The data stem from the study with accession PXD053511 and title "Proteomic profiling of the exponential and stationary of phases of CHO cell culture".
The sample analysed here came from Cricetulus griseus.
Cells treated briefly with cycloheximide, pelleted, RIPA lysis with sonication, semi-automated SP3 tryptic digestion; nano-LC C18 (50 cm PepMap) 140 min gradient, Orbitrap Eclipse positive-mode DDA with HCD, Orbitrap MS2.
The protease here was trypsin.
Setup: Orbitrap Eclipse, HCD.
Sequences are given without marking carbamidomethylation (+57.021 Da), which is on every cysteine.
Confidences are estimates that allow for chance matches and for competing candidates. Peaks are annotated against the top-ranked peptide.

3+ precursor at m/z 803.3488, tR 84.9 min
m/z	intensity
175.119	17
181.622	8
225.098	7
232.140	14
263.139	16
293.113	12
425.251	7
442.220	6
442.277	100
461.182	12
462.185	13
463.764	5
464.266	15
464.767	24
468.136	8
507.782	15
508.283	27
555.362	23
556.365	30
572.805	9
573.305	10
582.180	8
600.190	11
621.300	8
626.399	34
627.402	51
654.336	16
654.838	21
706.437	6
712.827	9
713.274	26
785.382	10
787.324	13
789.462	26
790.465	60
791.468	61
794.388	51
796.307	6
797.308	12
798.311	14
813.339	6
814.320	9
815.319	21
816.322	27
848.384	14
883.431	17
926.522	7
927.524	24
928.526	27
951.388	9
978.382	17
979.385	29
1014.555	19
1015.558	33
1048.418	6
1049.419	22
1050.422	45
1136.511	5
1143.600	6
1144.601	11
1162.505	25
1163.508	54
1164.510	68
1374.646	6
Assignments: 263.14 [y2 +PF]; 883.43 [y8]; 442.22 [y8 2+]; 712.83 [y14 2+]; 848.38 [y17 2+ +PSS]; 600.19 [b6]; 713.27 [b7 +L]; 468.14 [b5-H2O]; 582.18 [b6-H2O]
Likeliest peptide: EN[Ammonia-loss]GSDNLPSSPGSGDQPLSDHAPF
Assignment confidence: very weak
Precursor neutral mass: 2407.025 Da